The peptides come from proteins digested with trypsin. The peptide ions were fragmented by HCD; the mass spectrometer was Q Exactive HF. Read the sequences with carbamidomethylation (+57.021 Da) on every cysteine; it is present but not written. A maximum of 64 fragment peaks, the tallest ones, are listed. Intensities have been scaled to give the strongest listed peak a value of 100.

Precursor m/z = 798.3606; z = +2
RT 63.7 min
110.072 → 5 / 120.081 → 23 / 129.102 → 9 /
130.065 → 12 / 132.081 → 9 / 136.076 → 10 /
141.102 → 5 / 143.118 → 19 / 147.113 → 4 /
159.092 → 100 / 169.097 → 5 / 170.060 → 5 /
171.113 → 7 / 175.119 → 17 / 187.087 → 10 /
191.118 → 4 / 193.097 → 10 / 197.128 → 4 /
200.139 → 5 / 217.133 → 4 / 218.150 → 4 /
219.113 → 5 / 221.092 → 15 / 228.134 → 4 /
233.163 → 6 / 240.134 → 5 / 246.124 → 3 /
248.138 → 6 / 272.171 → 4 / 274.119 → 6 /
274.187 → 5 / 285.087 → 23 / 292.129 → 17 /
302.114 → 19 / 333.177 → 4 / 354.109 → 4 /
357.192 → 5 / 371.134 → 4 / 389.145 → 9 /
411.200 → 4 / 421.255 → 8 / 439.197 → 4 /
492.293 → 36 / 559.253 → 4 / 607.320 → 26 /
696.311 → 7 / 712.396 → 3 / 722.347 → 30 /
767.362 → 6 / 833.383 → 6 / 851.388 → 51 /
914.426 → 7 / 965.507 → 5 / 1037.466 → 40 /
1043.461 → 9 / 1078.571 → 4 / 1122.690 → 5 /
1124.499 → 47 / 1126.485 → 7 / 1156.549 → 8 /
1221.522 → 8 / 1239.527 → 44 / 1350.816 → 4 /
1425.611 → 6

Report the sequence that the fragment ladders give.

For precursor m/z 798.3606 and charge 2+: neutral mass 1594.707 Da.

In the y series, reading runs from the C-terminus and begins at water plus a proton (19.018):
y1 175.119: +156.101 = R
y2 274.187: +99.068 = V
y3 421.255: +147.068 = F
y4 492.293: +71.038 = A
y5 607.320: +115.027 = D
y6 722.347: +115.027 = tentatively D
y7 851.388: +129.041 = E
y8 1037.466: +186.078 = W
y9 1124.499: +87.033 = S
y10 1239.527: +115.028 = D
y11 1425.611: +186.084 = W
Remainder from the last y ion to MH+: 170.10 = maybe A + V, or G + L/I; order not shown

For the b series, read from the N-terminus and start from a proton (1.007):
b2 171.113: +170.106 = maybe A + V, or G + L/I; order not shown
b3 357.192: +186.079 = W
b5 559.253: +202.061 = maybe A + M, or D + S; order not shown

From these steps alone: <170.106>WDSWE<115.027>DAFVR.

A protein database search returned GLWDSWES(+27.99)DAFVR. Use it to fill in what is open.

170.106: GL, 170.106 by calculation
115.027: S(+27.99), 115.027 by calculation
The whole peptide comes to 1594.705 Da, against 1594.707 measured.

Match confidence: fairly confident
Marked peaks: 120.081: immonium F; 143.118: a2; 159.092: immonium W; 171.113: b2; 175.119: y1; 191.118: internal-AF-CO; 219.113: internal-AF; 246.124: internal-SW-CO; 274.119: internal-SW; 274.187: y2; 302.114: internal-WD; 357.192: b3; 371.134: internal-WDS-H2O; 389.145: internal-WDS; 421.255: y3; 492.293: y4; 559.253: b5; 607.320: y5; 722.347: y6; 833.383: y7-H2O; 851.388: y7; 1037.466: y8; 1124.499: y9; 1221.522: y10-H2O; 1239.527: y10; 1425.611: y11